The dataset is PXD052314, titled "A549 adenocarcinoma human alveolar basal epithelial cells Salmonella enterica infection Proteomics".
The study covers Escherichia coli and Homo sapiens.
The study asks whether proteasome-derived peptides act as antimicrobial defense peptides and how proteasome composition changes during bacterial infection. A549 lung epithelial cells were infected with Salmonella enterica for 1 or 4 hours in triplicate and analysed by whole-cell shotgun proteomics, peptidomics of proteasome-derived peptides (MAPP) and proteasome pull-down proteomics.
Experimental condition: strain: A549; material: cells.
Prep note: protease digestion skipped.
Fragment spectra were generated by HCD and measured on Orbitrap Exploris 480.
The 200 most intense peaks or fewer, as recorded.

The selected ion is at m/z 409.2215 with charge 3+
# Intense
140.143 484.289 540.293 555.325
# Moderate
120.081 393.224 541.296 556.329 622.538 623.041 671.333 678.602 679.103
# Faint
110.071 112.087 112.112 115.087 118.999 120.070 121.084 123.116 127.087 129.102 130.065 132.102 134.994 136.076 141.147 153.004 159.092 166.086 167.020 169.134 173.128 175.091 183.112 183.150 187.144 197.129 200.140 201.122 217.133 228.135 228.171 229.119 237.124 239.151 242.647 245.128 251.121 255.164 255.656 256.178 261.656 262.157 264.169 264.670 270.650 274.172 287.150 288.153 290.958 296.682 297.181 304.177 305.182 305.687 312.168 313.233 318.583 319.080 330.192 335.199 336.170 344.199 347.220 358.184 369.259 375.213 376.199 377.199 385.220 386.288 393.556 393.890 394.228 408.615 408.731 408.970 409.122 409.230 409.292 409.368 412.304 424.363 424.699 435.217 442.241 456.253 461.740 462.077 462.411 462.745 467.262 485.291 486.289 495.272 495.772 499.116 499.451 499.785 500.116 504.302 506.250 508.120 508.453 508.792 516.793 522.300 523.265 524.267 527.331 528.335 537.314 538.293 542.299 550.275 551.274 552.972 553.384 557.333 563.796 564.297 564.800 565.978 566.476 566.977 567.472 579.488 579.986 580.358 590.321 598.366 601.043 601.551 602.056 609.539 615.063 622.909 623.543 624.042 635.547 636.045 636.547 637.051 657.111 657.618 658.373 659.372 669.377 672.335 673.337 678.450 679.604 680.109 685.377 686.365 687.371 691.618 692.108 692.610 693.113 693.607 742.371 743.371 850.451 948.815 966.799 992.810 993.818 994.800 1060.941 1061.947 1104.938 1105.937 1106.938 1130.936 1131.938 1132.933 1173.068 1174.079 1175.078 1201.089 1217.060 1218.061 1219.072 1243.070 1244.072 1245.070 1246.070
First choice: VRLDAMFRAF
Assignment confidence: very strong
Next best: nothing close
Modified residues: none
Chemical formula: C56H88N16O13S
Bond coverage: 9 of 9
Peak assignments:
166.086 → y1+
237.124 → y2+
393.224 → y3+
540.293 → y4+
270.650 → y4++
671.333 → y5+
336.170 → y5++
742.371 → y6+
563.796 → y9++
256.178 → b2+
369.259 → b3+
484.289 → b4+
242.647 → b4++
555.325 → b5+
686.365 → b6+
495.272 → b8++
375.213 → y3-H2O+
376.199 → y3-NH3+
523.265 → y4-NH3+
239.151 → b2-NH3+
120.081 → b2-NH3++
467.262 → b4-NH3+
537.314 → b5-H2O+
538.293 → b5-NH3+
527.331 → a5+
658.373 → a6+
201.122 → internal LD-CO
229.119 → internal LD
304.177 → internal FR
385.220 → internal RLD
435.217 → internal MFR
456.253 → internal RLDA
112.087 → imm R-NH3
305.182 → internal FR iso1
377.199 → y3-NH3+ iso1
394.228 → y3+ iso1
485.291 → b4+ iso1
495.772 → b8++ iso1
528.335 → a5+ iso1
541.296 → y4+ iso1
542.299 → y4+ iso2
556.329 → b5+ iso1
557.333 → b5+ iso2
564.297 → y9++ iso1
564.800 → y9++ iso2
659.372 → a6+ iso1
672.335 → y5+ iso1
673.337 → y5+ iso2
687.371 → b6+ iso1
743.371 → y6+ iso1